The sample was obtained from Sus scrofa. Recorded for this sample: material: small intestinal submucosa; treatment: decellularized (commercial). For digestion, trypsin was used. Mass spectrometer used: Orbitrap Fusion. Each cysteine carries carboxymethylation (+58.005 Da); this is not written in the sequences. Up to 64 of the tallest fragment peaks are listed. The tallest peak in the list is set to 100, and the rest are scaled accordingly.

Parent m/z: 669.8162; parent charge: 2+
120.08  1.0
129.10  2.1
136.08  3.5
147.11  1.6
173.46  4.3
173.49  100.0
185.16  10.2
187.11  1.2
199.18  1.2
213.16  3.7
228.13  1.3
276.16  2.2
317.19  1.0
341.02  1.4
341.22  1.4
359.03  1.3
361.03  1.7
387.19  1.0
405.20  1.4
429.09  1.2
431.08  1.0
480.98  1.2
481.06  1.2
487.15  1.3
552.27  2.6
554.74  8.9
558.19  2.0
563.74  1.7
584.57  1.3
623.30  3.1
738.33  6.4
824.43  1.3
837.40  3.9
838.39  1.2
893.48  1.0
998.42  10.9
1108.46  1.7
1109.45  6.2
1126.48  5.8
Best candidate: LVQCVDAFEEK, 0.99
Matched intensity: 37%
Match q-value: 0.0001
Neutral mass: 1337.618 Da
Order not shown by the fragments: L1-V2
Peak assignments:
  998.42 y8
  185.16 a2
  554.74 y9-H2O²⁺
  738.33 y6
  1109.45 y9-NH3
  1126.48 y9
  837.40 y7
  213.16 b2
  623.30 y5
  552.27 y4
  276.16 y2
  129.10 y1-H2O
  563.74 y9²⁺
  1108.46 y9-H2O
  147.11 y1
  405.20 y3
  341.22 b3
  387.19 y3-H2O
  120.08 immonium F